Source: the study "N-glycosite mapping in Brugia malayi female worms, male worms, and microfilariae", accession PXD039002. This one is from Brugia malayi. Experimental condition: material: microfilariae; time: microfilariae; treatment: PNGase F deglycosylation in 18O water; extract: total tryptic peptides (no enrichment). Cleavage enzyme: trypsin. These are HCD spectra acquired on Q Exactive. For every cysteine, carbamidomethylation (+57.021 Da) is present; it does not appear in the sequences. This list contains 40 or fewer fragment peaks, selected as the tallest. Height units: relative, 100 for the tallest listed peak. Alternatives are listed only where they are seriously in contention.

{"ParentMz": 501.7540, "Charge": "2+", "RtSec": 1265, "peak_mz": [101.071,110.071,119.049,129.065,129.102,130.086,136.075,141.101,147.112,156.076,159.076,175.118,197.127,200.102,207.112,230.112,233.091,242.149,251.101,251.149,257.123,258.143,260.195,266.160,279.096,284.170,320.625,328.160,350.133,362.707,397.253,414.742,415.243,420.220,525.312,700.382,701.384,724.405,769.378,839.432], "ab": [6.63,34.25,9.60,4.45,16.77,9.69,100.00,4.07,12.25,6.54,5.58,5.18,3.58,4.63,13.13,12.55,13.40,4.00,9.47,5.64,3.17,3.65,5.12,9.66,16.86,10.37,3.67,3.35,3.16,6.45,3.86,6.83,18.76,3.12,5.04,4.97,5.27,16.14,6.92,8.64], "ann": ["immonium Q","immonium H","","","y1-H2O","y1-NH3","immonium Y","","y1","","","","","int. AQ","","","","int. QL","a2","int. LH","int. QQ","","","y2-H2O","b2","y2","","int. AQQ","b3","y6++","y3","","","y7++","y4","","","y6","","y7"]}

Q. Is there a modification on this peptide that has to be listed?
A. No, none.

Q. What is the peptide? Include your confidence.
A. YDAQQLHK
Conf.: 99%
Lower-ranked matches: none close

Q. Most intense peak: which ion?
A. Peak at m/z 136.075, assigned immonium Y: the immonium ion of tyrosine.